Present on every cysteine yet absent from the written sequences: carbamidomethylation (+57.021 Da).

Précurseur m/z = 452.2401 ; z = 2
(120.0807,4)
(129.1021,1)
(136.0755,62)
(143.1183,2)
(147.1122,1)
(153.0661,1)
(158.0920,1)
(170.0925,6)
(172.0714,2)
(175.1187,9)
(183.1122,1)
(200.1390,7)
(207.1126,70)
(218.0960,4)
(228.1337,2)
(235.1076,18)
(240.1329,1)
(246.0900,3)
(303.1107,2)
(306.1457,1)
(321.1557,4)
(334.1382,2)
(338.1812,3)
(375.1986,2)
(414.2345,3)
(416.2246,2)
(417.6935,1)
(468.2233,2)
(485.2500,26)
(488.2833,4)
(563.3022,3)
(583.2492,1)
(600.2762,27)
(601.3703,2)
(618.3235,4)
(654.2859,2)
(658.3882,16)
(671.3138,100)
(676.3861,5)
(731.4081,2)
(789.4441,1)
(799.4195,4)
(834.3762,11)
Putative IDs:
1. NMGLIAER - 0.90
PTMs: none | Elemental formula: C37H66N12O12S | Calculated monoisotopic mass: 902.4644 Da | Precursor error: +1.4 ppm | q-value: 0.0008
Annotated peaks: 158.0920 y1-17, 175.1187 y1, 218.0960 a2, 246.0900 b2, 303.1107 b3, 375.1986 y3, 488.2833 y4, 601.3703 y5, 658.3882 y6
Likely also present: AYADFYR (2+, m/z 453.21): 235.1076 b2, 306.1457 b3, 338.1812 y2, 485.2500 y3, 600.2762 y4, 671.3138 y5, 834.3762 y6

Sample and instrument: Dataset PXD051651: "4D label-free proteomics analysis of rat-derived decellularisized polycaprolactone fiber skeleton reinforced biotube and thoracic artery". Source organism: Rattus norvegicus. The sample was digested using trypsin. Instrument used: Orbitrap Fusion. Fragmentation used: HCD.